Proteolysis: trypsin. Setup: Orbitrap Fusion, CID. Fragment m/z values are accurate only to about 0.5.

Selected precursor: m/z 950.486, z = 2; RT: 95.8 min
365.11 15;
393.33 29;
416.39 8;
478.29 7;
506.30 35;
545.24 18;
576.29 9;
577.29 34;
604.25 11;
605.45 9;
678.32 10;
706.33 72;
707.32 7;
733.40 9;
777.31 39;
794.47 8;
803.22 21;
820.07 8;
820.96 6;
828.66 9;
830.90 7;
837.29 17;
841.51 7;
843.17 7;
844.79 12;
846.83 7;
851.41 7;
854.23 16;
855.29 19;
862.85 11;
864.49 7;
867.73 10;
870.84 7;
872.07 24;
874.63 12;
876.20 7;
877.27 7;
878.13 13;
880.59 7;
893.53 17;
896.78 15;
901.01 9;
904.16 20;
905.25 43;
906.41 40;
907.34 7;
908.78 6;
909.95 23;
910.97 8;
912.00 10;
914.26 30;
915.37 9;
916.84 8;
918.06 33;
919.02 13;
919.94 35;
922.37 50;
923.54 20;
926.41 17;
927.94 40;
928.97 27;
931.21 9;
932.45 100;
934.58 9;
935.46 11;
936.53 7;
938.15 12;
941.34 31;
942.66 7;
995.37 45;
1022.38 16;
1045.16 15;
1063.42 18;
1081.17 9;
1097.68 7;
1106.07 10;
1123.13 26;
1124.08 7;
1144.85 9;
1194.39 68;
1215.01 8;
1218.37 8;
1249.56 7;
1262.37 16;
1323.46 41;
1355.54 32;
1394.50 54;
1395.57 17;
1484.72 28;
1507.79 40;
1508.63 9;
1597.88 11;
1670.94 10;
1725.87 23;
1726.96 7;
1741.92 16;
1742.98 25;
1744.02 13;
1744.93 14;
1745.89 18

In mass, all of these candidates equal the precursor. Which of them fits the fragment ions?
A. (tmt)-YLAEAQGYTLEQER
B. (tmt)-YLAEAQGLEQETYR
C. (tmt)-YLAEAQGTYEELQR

Answer C: (tmt)-YLAEAQGTYEELQR. Looking at matched b and y ions, we get 14 for A, 14 for B and 21 for C.

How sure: 99%
Annotated peaks:
- 416.39: y3 +LQR
- 545.24: y4 +E
- 837.29: y6 +YE
- 938.15: y7 +T
- 995.37: y8 +G
- 1194.39: y10 +AQ
- 1323.46: y11 +E
- 1394.50: y12 +A
- 1507.79: y13 +L
- 393.33: b1 +(tmt)-Y
- 506.30: b2 +L
- 577.29: b3 +A
- 706.33: b4 +E
- 777.31: b5 +A
- 905.25: b6 +Q
- 1063.42: b8 +GT
- 1355.54: b10 +YE
- 1484.72: b11 +E
- 1597.88: b12 +L
- 1725.87: b13 +Q
- 365.11: a1
- 478.29: a2
- 678.32: a4
- 877.27: a6
- 941.34: precursor-H2O++
- 707.32: b4 M+1
- 1395.57: y12 M+1
- 1508.63: y13 M+1
- 1726.96: b13 M+1